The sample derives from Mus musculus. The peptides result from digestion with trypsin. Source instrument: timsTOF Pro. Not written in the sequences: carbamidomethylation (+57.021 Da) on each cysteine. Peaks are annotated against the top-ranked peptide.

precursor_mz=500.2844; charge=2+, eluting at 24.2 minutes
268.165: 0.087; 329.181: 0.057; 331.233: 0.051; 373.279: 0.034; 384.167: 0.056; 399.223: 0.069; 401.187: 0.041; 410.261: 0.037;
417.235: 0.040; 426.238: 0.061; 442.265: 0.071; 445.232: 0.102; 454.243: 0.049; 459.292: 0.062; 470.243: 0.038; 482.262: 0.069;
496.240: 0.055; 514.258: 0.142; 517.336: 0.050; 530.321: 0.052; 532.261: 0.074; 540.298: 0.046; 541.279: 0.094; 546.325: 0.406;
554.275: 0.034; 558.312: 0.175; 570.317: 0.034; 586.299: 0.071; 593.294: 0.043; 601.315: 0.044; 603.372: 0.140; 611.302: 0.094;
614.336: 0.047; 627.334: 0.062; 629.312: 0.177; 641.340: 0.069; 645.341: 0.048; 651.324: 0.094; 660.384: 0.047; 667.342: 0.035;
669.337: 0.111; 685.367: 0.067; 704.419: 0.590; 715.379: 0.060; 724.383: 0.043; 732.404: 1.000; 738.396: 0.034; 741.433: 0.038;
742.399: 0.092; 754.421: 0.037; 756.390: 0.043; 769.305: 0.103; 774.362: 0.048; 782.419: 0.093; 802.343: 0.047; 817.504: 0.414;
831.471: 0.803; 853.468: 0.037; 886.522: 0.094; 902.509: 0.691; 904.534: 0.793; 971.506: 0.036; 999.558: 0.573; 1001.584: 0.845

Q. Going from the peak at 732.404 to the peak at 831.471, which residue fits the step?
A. With a residue mass of 99.068, valine (V) matches the gap of 99.067.

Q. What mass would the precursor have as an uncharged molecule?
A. First m/z − 1.00728, then × 2: 998.554 Da.

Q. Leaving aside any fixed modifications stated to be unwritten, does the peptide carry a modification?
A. No modification to report.

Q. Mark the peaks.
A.
732.40	y6
831.47	y7
902.51	y8
999.56	p
546.33	y5
669.34	b6
541.28	b5
651.32	b6-18
782.42	b7
268.17	b3
442.27	y4-17
641.34	a6
459.29	y4
715.38	y6-17
329.18	int SQL
331.23	y3
454.24	b4
754.42	a7

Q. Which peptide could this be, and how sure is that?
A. PAVWSQLAK
Reliability: 0.99